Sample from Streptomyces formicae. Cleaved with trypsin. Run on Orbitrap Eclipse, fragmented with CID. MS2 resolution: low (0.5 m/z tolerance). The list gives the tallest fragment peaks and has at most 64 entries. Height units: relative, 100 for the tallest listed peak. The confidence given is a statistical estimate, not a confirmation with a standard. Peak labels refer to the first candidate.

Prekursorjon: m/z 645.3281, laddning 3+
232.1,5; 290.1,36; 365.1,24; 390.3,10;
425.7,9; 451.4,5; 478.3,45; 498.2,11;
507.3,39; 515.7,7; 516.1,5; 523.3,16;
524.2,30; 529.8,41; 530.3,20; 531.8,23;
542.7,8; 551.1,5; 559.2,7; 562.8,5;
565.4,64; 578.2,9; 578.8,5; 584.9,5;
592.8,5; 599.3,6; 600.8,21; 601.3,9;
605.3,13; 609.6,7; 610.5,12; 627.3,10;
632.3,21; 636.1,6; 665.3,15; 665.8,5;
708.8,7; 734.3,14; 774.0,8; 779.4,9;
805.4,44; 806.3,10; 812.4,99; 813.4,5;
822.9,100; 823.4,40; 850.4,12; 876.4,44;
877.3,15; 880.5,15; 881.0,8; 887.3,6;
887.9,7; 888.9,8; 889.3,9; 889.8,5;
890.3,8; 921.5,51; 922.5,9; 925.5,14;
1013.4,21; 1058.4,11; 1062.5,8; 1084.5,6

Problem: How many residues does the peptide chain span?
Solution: 16 amino acid residues.

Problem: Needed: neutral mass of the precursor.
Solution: M = (m/z − 1.00728) × 3 = 1932.962 Da.

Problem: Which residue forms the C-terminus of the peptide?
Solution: That is arginine (R).

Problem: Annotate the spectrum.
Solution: 290.1: y2; 390.3: b5++; 425.7: b6++; 498.2: y9-H2O++; 507.3: y9++; 529.8: b8++; 542.7: y10++; 565.4: b9++; 578.2: y11++; 600.8: b10++; 605.3: y5; 632.3: b4; 665.3: b11++; 708.8: b12++; 734.3: y6; 779.4: b5; 805.4: y7; 806.3: y7 13C; 822.9: b14++; 850.4: b6; 876.4: y8; 877.3: y8 13C; 880.5: b15++; 921.5: b7; 922.5: b7 13C; 1013.4: y9; 1058.4: b8; 1084.5: y10

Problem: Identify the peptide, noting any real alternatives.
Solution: [+304.2071]-QAGAFAAHAAESLDDR
Certainty: high

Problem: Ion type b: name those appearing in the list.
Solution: b4, b5, b6, b7, b8, b9, b10, b11, b12, b14 and b15.

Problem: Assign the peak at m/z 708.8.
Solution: m/z 708.8 is due to b12++, that is, the first 12 residues (QAGAFAAHAAES), charge 2+.

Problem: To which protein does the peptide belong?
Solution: Large ribosomal subunit assembly factor BipA (bipA, A0A291QF95), residues 30 to 45.